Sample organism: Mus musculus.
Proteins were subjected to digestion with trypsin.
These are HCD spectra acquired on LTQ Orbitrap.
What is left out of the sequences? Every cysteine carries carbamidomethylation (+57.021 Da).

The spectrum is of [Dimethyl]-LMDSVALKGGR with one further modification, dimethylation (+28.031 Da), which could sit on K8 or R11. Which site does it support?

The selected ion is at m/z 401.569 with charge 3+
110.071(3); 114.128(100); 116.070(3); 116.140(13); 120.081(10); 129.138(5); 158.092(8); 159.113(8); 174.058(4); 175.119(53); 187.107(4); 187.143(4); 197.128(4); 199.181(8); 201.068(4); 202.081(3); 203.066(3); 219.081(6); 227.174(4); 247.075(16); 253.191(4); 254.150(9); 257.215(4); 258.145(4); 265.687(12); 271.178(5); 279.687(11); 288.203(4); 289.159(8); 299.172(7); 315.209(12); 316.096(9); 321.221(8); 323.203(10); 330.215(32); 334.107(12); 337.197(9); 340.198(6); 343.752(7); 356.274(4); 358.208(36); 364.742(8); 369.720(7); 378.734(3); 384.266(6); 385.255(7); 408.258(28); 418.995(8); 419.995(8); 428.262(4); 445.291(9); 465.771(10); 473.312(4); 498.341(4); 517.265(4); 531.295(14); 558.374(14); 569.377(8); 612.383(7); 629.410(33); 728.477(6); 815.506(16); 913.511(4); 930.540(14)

The site turns out to be K8: [Dimethyl]-LMDSVALK[Dimethyl]GGR. On the basis of y1 at 175.119 and y3 at 289.159, the site that fits is K8, not R11.

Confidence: strong
Fragment annotation: y1 = 175.119 | y3 = 289.159 | y4 = 445.291 | y5 = 558.374 | y5++ = 279.687 | y6 = 629.410 | y6++ = 315.209 | y7 = 728.477 | y7++ = 364.742 | y8 = 815.506 | y8++ = 408.258 | y9 = 930.540 | y9++ = 465.771 | y10++ = 531.295 | y1-NH3 = 158.092 | y4-NH3 = 428.262 | y5-NH3++ = 271.178 | y6-NH3 = 612.383 | y9-NH3 = 913.511 | a1 = 114.128 | internal-SV-CO = 159.113 | internal-SV = 187.107 | internal-DS = 203.066 | internal-MD-CO = 219.081 | internal-MD = 247.075 | internal-SVA = 258.145 | internal-MDS-H2O = 316.096 | internal-MDS = 334.107